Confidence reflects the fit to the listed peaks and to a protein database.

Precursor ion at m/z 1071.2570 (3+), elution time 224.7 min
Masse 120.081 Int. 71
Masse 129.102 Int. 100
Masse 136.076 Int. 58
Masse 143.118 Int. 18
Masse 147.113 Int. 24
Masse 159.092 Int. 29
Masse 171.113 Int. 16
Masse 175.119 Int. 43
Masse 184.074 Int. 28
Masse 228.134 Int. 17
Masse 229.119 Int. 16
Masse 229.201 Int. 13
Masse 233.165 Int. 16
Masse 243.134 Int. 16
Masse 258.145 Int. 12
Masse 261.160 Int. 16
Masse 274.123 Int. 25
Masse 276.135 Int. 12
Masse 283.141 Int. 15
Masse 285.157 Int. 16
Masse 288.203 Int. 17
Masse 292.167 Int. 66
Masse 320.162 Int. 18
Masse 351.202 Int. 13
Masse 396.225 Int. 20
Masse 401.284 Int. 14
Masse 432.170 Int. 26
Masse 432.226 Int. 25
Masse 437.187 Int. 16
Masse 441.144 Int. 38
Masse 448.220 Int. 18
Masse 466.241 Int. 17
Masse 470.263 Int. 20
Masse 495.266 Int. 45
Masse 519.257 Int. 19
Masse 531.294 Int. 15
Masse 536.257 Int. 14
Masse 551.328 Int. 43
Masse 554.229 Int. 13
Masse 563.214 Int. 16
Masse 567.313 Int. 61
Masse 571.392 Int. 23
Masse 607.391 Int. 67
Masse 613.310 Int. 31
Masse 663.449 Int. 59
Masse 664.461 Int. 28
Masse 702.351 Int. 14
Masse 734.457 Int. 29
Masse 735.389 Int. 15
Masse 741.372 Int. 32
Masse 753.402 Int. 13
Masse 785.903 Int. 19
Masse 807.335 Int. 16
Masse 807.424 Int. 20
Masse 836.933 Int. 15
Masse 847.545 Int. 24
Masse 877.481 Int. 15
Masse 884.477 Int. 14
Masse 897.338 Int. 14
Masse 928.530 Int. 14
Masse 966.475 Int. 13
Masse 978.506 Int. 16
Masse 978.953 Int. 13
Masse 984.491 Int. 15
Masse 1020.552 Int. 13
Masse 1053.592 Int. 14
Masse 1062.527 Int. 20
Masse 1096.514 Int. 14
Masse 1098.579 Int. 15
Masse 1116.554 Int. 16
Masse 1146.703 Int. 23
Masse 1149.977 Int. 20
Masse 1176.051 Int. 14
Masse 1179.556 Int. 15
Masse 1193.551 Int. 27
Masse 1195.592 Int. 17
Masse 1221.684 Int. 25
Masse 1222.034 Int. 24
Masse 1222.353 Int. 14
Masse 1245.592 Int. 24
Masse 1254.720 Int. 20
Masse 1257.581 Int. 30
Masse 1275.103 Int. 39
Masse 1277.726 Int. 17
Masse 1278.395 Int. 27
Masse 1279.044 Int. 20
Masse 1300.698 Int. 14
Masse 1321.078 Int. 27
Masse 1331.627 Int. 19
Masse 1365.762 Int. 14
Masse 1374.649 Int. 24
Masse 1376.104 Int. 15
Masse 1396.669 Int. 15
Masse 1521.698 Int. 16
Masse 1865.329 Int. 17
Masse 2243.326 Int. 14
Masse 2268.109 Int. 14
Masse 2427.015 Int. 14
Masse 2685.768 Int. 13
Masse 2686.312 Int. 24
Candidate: [Carbamidomethyl]-STEGMPFPIILSGTVVTFMWLLYGIILR - 0.40
Fragment matches: y1 at 175.12, y2 at 288.20, y3 at 401.28, y5 at 571.39, y6 at 734.46, y7 at 847.55, y9 at 1146.70, b4 at 432.17, b5 at 563.21, b7 at 807.34, F immonium at 120.08, Y immonium at 136.08, W immonium at 159.09

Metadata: The sample material stems from Bombyx mori. Recorded for this sample: extract: HILIC glycopeptide enrichment, trypsin in-solution digest. Enzymatic digestion was performed using trypsin. Acquisition: HCD on Q Exactive HF.